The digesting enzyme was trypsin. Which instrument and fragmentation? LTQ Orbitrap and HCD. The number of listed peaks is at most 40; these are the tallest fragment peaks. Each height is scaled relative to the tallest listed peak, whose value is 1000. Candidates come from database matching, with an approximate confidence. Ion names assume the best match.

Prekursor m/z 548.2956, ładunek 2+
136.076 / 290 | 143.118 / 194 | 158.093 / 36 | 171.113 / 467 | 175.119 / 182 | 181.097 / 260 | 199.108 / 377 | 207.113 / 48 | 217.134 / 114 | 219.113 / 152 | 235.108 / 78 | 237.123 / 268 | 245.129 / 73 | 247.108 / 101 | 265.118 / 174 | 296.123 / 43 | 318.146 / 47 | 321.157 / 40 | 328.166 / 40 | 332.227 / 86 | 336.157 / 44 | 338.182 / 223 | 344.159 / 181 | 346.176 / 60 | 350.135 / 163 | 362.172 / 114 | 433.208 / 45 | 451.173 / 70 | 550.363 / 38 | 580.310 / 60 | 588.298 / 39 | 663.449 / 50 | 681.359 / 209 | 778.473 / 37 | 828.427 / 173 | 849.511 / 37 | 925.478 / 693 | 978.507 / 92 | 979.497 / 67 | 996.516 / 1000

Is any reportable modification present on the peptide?
Yes, dimethylation on the N-terminus.

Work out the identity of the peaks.
175.119: y1; 338.182: y2; 580.310: y4; 681.359: y5; 828.427: y6; 925.478: y7; 996.516: y8; 171.113: b2; 158.093: y1-NH3; 321.157: y2-NH3; 978.507: y8-H2O; 979.497: y8-NH3; 143.118: a2; 217.134: internal PF-CO; 245.129: internal PF; 328.166: internal PFT-H2O; 346.176: internal PFT; 136.076: imm. Y

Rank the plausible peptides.
1) (me2)-AAPFTLEYR 90%

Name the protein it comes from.
Inorganic pyrophosphatase (Ppa1, Q9D819), residues 10 to 18.

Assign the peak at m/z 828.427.
mz=828.427; ion=y6; description=the last 6 residues (FTLEYR), charge 1+

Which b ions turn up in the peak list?
b2.